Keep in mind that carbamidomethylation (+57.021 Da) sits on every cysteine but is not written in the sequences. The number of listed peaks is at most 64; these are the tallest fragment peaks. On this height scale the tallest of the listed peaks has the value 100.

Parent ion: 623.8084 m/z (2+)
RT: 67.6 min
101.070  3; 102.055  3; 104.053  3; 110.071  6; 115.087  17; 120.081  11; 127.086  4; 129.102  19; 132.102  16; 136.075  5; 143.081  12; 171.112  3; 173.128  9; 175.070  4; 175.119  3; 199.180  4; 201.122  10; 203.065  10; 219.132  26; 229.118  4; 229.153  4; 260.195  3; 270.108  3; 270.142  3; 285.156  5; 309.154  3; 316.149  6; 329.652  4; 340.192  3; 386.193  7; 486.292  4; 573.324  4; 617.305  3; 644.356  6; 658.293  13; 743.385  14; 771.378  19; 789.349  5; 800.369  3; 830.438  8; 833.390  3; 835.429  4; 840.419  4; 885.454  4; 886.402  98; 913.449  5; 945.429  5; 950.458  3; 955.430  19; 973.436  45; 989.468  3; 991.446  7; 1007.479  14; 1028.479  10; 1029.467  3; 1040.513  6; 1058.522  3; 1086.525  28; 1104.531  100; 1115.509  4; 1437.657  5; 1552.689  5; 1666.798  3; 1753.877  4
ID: AAPGDRTMLDSL - almost certain
Molecular formula: C51H87N15O19S
Monoisotopic mass: 1245.6023 Da
Intensity explained: 42%
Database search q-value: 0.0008
Protein: Triokinase/FMN cyclase (Tkfc, Q8VC30)
Protein positions: 488-499
Species: Mus musculus
Stretches of unproven order: R6-M8
Explained peaks:
  104.053 imm. M
  115.087 a2
  132.102 y1
  143.081 b2
  201.122 y2-H2O
  219.132 y2
  270.108 internal PGD
  316.149 y3-H2O
  658.293 internal PGDRTM
  800.369 b8
  835.429 y7
  885.454 a9
  913.449 b9
  950.458 y8
  989.468 y9-H2O
  1007.479 y9
  1028.479 b10
  1086.525 y10-H2O
  1104.531 y10
  1115.509 b11

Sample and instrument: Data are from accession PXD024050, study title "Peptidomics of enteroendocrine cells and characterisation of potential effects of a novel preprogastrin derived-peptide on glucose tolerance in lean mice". Sample species: Mus musculus. Data were acquired on peptides that had not been treated with a protease. The instrument used was Q Exactive.